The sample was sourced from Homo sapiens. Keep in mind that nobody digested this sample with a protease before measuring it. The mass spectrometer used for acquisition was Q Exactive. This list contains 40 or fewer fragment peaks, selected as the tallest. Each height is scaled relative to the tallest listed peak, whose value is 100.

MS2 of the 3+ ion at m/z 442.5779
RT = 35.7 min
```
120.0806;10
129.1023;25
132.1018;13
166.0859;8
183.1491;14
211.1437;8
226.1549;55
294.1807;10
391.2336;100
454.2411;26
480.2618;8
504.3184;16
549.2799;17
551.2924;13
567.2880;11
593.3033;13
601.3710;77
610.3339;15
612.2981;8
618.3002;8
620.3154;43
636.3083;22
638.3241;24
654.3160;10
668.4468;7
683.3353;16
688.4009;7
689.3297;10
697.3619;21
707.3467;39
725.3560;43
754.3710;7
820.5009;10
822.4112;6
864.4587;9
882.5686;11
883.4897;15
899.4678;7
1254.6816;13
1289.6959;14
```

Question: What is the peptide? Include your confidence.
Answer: APREPSSPLPKF
Conf.: secure

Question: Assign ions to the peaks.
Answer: imm. F at 120.0806; y1 at 166.0859; PL-CO internal at 183.1491; PL internal at 211.1437; PK internal at 226.1549; y2 at 294.1807; y3 at 391.2336; b4 at 454.2411; y4 at 504.3184; b5 at 551.2924; PREPS internal at 567.2880; y5 at 601.3710; a6 at 610.3339; b6-H2O at 620.3154; b6 at 638.3241; PREPSS internal at 654.3160; y6 at 688.4009; a7 at 697.3619; b7-H2O at 707.3467; b7 at 725.3560; b8 at 822.4112; y11 at 1254.6816

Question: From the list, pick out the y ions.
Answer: y1, y2, y3, y4, y5, y6 and y11.

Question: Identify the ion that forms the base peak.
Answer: The signal at m/z 391.2336 corresponds to y3, namely the last 3 residues (PKF), charge 1+.

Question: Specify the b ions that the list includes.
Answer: b4, b5, b6, b7 and b8.

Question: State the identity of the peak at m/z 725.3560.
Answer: m/z 725.3560 is b7: the first 7 residues (APREPSS), charge 1+.